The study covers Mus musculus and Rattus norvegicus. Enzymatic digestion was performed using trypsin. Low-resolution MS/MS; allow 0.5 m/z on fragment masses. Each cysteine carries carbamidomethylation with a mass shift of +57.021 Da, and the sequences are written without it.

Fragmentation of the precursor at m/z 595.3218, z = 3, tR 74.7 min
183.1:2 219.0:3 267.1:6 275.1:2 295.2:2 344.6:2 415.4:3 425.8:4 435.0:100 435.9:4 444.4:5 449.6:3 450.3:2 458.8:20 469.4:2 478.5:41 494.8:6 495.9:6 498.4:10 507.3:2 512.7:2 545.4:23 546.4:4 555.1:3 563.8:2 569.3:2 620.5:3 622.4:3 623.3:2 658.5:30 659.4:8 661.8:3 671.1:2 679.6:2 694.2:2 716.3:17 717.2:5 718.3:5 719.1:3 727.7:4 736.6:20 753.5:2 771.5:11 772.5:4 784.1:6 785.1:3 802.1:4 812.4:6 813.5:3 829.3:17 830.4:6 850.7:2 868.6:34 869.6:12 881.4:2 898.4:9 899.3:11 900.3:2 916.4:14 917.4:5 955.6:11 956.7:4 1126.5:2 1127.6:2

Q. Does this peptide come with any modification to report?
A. No modifications to list.

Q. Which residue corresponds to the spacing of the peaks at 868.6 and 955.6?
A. The spacing of 87.0 matches serine (S), whose residue mass is 87.0.

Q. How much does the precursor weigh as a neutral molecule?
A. It is 1782.944 Da, since (m/z − 1.00728) × 3 gives that value.

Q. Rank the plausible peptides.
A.
1. YMNCFLSPLLTLLAK [99%]

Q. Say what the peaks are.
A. y8²⁺ at 435.0 | y9²⁺ at 478.5 | y8 at 868.6 | y6 at 658.5 | y5 at 545.4 | y13-H2O²⁺ at 736.6 | b7²⁺ at 458.8 | b5 at 716.3 | b6 at 829.3 | b7 at 916.4 | y8 13C at 869.6 | b7-NH3 at 899.3 | y7 at 771.5 | y9 at 955.6 | b8-H2O²⁺ at 498.4 | b7-H2O at 898.4 | y6 13C at 659.4 | b6-NH3 at 812.4 | b6 13C at 830.4 | b13²⁺ at 784.1 | a2 at 267.1 | y4 at 444.4 | b7 13C at 917.4 | b5 13C at 717.2 | y9 13C at 956.7 | y5 13C at 546.4 | y7 13C at 772.5 | b10²⁺ at 620.5 | b6-NH3 13C at 813.5 | b11-H2O²⁺ at 661.8 | b4 at 569.3 | b7-NH3 13C at 900.3 | b9 at 1126.5 | b2 at 295.2 | b9 13C at 1127.6

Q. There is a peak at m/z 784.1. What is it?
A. The peak at m/z 784.1 is b13²⁺: the first 13 residues (YMNCFLSPLLTLL), charge 2+.

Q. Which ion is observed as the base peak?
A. m/z 435.0 is assigned as y8²⁺, that is, the last 8 residues (PLLTLLAK), charge 2+.